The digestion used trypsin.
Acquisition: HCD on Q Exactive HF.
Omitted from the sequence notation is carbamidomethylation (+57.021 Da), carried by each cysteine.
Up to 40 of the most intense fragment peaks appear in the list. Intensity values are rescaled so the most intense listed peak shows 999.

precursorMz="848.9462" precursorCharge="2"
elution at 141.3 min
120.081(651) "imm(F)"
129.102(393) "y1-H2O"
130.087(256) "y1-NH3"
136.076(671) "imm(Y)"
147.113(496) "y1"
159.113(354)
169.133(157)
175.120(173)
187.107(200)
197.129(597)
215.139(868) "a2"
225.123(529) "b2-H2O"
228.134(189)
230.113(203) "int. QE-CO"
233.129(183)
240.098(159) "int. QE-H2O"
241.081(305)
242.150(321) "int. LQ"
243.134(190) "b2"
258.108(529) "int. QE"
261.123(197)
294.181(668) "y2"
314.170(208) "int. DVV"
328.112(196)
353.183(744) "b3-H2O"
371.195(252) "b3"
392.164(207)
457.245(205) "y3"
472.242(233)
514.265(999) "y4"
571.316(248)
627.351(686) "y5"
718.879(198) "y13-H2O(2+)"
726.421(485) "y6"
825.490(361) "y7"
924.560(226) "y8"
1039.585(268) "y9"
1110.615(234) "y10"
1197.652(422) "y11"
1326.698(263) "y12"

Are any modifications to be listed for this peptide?
Negative.

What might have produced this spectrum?
ELQESADVVVIGYFK
Confidence: 0.99
Competing matches: none found

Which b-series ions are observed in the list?
b2 and b3.

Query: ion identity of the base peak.
The annotation at m/z 514.265 is y4, which stands for the last 4 residues (GYFK), charge 1+.

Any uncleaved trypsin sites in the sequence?
No.

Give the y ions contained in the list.
y1, y2, y3, y4, y5, y6, y7, y8, y9, y10, y11 and y12.